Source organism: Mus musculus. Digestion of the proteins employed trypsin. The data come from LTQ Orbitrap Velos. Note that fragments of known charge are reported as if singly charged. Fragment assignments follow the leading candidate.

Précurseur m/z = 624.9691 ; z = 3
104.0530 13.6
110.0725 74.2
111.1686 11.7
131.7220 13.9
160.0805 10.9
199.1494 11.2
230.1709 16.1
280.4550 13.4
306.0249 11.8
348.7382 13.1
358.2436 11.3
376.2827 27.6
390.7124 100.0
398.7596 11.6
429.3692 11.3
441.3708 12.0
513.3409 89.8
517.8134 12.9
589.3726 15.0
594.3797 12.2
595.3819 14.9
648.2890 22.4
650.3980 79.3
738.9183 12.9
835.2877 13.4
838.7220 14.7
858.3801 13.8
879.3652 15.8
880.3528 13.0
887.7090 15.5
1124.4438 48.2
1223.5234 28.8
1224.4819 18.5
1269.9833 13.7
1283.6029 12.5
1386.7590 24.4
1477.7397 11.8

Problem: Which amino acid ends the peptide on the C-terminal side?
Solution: It is lysine (K).

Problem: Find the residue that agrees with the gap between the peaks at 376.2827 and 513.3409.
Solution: Taking the difference yields 137.0582, in agreement with histidine (H), residue mass 137.0589.

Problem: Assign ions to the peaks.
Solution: 104.0530: imm. M, 110.0725: imm. H, 230.1709: tag ion, 376.2827: y1, 513.3409: y2, 648.2890: b3, 650.3980: y3, 879.3652: b5, 1124.4438: b7, 1223.5234: b8

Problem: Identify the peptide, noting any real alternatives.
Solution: [TMT6plex]-C[Propionamide]EDC[Propionamide]GMNVHHK[TMT6plex] (high, 99%)

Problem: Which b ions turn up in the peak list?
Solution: b3, b5, b7 and b8.

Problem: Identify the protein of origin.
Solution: Protein kinase C delta type (Prkcd, P28867), residues 261 to 271.

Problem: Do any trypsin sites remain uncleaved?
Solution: Count: 0.